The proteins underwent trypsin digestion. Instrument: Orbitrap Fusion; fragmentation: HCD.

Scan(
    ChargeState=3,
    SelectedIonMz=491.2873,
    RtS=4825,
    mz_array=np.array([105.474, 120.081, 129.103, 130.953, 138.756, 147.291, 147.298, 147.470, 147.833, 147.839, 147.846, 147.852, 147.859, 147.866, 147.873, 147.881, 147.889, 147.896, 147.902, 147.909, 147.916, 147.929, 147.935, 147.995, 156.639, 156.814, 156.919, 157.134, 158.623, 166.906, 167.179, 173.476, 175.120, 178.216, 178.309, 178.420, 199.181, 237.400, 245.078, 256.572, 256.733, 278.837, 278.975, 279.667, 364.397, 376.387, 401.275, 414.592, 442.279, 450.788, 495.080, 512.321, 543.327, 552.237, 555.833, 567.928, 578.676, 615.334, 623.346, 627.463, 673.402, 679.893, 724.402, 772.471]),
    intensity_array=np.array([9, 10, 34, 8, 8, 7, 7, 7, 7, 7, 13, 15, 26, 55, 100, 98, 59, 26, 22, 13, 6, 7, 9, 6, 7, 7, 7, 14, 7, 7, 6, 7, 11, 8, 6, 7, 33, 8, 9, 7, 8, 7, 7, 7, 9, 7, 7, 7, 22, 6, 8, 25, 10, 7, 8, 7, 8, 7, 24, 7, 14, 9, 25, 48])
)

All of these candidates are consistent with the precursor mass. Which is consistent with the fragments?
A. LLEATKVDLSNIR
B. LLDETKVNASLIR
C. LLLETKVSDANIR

B, i.e. LLDETKVNASLIR. Matching b and y ions: 3 for A, 6 for B and 3 for C.

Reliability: secure
Assignments:
175.120  y1
673.402  y6
772.471  y7
450.788  y8++
623.346  y11++
679.893  y12++
199.181  a2